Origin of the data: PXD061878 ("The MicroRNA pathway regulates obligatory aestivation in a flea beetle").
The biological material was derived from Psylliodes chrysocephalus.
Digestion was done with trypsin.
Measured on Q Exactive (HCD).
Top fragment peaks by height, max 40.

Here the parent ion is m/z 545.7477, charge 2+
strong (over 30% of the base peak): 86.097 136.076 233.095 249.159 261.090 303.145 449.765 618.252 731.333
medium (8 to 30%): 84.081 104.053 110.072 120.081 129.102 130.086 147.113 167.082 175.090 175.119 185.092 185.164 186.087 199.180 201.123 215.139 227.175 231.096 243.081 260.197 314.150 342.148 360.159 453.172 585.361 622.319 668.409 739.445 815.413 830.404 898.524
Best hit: EMVLGEEHF (99%)
Mods: none; Calculated mass: 1089.4801 Da; Mass error: +0.7 ppm; Explained intensity: 44%; Cleavages seen: 4 of 8; Protein: Ribosome maturation protein SBDS (PSYICH_LOCUS1454, A0A9P0CCB6); Location: 244-252
Peak annotations: y2 = 303.145 | y5 = 618.252 | y6 = 731.333 | y7 = 830.404 | b2 = 261.090 | b3 = 360.159 | b2-H2O = 243.081 | b3-H2O = 342.148 | a2 = 233.095 | internal GEEH = 453.172 | imm L/I = 86.097 | imm M = 104.053 | imm H = 110.072 | imm F = 120.081